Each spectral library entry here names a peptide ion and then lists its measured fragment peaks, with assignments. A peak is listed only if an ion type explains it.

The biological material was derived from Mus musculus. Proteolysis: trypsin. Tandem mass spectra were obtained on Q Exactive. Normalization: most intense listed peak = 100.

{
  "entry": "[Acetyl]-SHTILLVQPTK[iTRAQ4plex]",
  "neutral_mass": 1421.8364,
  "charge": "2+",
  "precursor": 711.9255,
  "peakList": [[110.071,45,"immonium H"],[145.109,29,"tag ion"],[199.180,4,"internal IL-CO"],[215.139,5,"internal TI"],[227.175,12,"internal IL"],[228.134,4,"internal VQ"],[239.114,13,"a2"],[249.098,24,"b2-H2O"],[267.109,37,"b2"],[291.215,36,"y1"],[328.223,6,"internal TIL"],[340.161,11,"a3"],[340.259,3,"internal ILL"],[341.218,3,"internal LVQ"],[350.145,59,"b3-H2O"],[368.156,56,"b3"],[374.253,3,"y2-H2O"],[392.262,24,"y2"],[453.245,4,"a4"],[463.230,32,"b4-H2O"],[471.306,6,"y3-H2O"],[481.240,22,"b4"],[489.315,100,"y3"],[576.314,7,"b5-H2O"],[594.325,21,"b5"],[599.364,17,"y4-H2O"],[600.347,39,"y4-NH3"],[617.375,4,"y4"],[707.411,4,"b6"],[716.443,10,"y5"],[829.527,10,"y6"],[942.612,8,"y7"]]
}
Assignment confidence: 99%

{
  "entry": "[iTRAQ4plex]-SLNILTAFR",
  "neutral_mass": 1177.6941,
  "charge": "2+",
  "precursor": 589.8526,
  "peakList": [[120.081,100,"immonium F"],[145.108,31,"tag ion"],[158.093,19,"y1-NH3"],[175.119,95,"y1"],[200.140,7,"internal LN-CO"],[204.145,26,"a1"],[228.134,16,"internal LN"],[232.141,65,"b1"],[305.161,32,"y2-NH3"],[317.230,11,"a2"],[322.188,10,"y2"],[341.218,10,"internal LNI"],[345.226,18,"b2"],[376.198,12,"y3-NH3"],[393.225,14,"y3"],[431.273,13,"a3"],[442.242,11,"b3-NH3"],[459.269,100,"b3"],[477.247,9,"y4-NH3"],[494.272,35,"y4"],[544.358,22,"a4"],[572.354,61,"b4"],[580.849,10,"p-H2O++"],[581.343,17,"p-NH3++"],[607.357,72,"y5"],[685.439,19,"b5"],[720.441,43,"y6"],[768.475,19,"b6-H2O"],[817.459,11,"y7-NH3"],[834.484,81,"y7"],[839.514,7,"b7-H2O"],[947.568,75,"y8"]]
}
Assignment confidence: 99%

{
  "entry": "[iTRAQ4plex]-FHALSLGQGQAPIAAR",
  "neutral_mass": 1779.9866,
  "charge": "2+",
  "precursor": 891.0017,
  "peakList": [[110.071,48,"immonium H"],[145.108,49,"tag ion"],[158.092,15,"y1-NH3"],[175.119,72,"y1"],[181.109,16,"internal HA-CO"],[183.149,14,"internal PI-CO"],[186.087,14,"internal GQ"],[209.103,42,"internal HA"],[211.144,16,"internal PI"],[229.130,8,"y2-NH3"],[257.125,11,"internal GQA"],[264.182,12,"a1"],[282.181,22,"internal API"],[292.178,39,"b1"],[300.167,21,"y3-NH3"],[314.145,8,"internal QGQ"],[317.193,10,"y3"],[353.218,20,"internal APIA"],[401.239,15,"a2"],[429.236,51,"b2"],[430.278,11,"y4"],[472.278,13,"a3"],[500.273,64,"b3"],[510.302,41,"y5-NH3"],[527.330,48,"y5"],[585.365,10,"a4"],[598.365,23,"y6"],[613.358,20,"b4"],[682.382,40,"b5-H2O"],[783.445,31,"y8"],[911.503,11,"y9"],[968.525,68,"y10"],[1081.614,48,"y11"],[1168.642,100,"y12"],[1281.726,78,"y13"],[1352.764,67,"y14"],[1489.824,30,"y15"]]
}
Assignment confidence: 99%